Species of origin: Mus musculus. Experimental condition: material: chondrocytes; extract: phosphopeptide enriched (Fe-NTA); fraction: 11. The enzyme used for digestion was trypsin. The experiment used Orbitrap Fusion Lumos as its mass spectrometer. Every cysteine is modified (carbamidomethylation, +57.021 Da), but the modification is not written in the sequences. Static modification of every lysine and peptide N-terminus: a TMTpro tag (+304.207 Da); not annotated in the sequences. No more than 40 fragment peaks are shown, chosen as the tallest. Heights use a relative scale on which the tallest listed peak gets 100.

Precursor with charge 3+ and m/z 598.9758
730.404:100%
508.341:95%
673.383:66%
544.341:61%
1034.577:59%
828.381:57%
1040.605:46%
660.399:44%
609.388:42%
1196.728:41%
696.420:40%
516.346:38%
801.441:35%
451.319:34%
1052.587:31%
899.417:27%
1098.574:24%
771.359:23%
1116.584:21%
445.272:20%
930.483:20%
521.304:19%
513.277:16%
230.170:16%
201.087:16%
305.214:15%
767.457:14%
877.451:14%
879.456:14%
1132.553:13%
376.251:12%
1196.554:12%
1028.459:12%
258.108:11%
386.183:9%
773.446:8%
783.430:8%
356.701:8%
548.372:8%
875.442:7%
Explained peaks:
ion	m/z
y1+	451.319
y2+	508.341
y3+	609.388
y4+	696.420
y5+	767.457
b1+	376.251
b4+	771.359
b5+	828.381
b6+	899.417
b7+	1028.459
b2-H3PO4+	445.272
b3-H3PO4+	544.341
b4-H3PO4+	673.383
b5-H3PO4+	730.404
b6-H3PO4+	801.441
b7-H3PO4+	930.483
AE internal	201.087
EGA internal	258.108
whole tag	305.214
Assignment: AS[Phospho]VEGAEASTGK
Probability correct: 0.99
Intensity explained: 61%
Bonds covered: 9 of 11
Protein match: Probable RNA-binding protein 19 (Rbm19, Q8R3C6)
Position in protein: 692-703
Protein's organism: Mus musculus